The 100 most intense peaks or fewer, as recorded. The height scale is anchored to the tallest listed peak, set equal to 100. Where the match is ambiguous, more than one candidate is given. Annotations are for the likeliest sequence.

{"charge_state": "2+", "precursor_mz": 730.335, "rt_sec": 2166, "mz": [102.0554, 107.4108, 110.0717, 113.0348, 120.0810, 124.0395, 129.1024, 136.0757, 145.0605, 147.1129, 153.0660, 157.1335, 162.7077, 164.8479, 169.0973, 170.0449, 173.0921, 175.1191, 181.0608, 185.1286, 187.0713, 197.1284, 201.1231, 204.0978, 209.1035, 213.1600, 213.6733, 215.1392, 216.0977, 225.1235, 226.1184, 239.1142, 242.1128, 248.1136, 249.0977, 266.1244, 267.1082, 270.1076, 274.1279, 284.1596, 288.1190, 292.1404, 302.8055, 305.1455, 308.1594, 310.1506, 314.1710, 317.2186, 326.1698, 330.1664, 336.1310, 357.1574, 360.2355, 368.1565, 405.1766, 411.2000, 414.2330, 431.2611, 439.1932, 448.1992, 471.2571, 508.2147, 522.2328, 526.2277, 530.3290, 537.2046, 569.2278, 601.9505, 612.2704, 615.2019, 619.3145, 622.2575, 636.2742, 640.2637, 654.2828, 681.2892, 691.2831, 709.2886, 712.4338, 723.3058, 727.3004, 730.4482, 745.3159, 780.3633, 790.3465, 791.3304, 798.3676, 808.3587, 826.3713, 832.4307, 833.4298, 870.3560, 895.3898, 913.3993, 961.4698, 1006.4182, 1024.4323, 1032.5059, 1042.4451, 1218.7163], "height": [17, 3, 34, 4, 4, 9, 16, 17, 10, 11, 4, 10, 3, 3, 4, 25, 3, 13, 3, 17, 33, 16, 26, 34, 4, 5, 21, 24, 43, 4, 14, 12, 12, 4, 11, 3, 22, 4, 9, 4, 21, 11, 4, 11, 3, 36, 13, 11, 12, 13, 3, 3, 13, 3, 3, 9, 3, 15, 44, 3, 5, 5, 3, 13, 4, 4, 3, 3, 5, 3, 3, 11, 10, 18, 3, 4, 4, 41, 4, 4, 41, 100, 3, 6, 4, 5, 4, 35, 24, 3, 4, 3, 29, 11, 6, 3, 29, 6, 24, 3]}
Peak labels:
m/z 102.06: imm(E)
m/z 110.07: imm(H)
m/z 173.09: b2
m/z 187.07: y2-NH3
m/z 197.13: int. IT-H2O
m/z 204.10: y2
m/z 215.14: int. IT
m/z 216.10: int. TN
m/z 239.11: int. TH
m/z 249.10: int. HE-H2O
m/z 267.11: int. HE
m/z 288.12: y3-NH3
m/z 292.14: b3-H2O
m/z 305.15: y3
m/z 310.15: b3
m/z 330.17: int. SEI
m/z 368.16: int. THE
m/z 405.18: b8-NH3++
m/z 411.20: a4
m/z 439.19: b4
m/z 448.20: b9-H2O++
m/z 508.21: b5-H2O
m/z 526.23: b5
m/z 612.27: a6
m/z 622.26: b6-H2O
m/z 640.26: b6
m/z 709.29: b7-H2O
m/z 727.30: b7
m/z 808.36: b8-H2O
m/z 826.37: b8
m/z 895.39: b9-H2O
m/z 913.40: b9
m/z 1024.43: b10-H2O
m/z 1042.45: b10
Top candidate: ATHESNSVSEITNA [very high, 99%]
Modifications: none
Chemical formula: C58H94N18O26
Monoisotopic mass: 1458.6587 Da
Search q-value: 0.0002
Organism: Saccharomyces cerevisiae
Measured neutral mass: 1458.655 Da
Cleavage: one end was not made by the enzyme

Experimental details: The sample was sourced from Saccharomyces cerevisiae. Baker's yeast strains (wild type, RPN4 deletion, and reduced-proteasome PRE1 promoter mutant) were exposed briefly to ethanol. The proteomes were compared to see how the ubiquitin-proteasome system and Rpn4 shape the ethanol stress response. Sample conditions: medium: YPD. The peptides result from digestion with trypsin. Analysis was carried out on Q Exactive HF.